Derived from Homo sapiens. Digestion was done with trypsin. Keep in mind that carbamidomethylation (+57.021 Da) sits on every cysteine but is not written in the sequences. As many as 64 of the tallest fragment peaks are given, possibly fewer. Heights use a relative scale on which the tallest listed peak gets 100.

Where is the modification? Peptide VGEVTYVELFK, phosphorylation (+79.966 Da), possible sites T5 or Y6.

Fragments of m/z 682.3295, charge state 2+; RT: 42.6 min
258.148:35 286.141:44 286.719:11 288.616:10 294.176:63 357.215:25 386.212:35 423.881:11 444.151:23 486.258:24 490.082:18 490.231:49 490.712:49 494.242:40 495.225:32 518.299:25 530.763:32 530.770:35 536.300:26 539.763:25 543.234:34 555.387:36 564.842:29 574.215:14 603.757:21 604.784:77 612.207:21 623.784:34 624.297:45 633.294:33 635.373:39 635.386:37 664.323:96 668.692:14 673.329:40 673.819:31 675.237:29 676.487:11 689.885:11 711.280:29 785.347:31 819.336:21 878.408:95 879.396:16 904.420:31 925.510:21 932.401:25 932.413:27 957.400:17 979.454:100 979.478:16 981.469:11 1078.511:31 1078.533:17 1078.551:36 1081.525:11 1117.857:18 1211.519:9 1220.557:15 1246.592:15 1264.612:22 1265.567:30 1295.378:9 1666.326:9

Position of the modification: Y6. Written out: VGEVTY(+79.97)VELFK. b_5 at 486.258 and y_6 at 878.408 will fit Y6 but will not fit T5.

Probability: 99%
Ions assigned:
- 294.176: y_2
- 536.300: y_4
- 635.373: y_5
- 878.408: y_6
- 979.454: y_7
- 490.231: y_7^2+
- 1078.511: y_8
- 539.763: y_8^2+
- 286.141: b_3
- 486.258: b_5
- 957.400: b_8
- 518.299: y_4-H2O
- 530.763: y_8-H2O^2+
- 1246.592: y_10-H2O
- 623.784: y_10-H2O^2+
- 711.280: b_6-H2O
- 258.148: a_3
- 673.329: precursor-H2O^2+
- 673.819: precursor-NH3^2+
- 444.151: internal VTY(+79.97)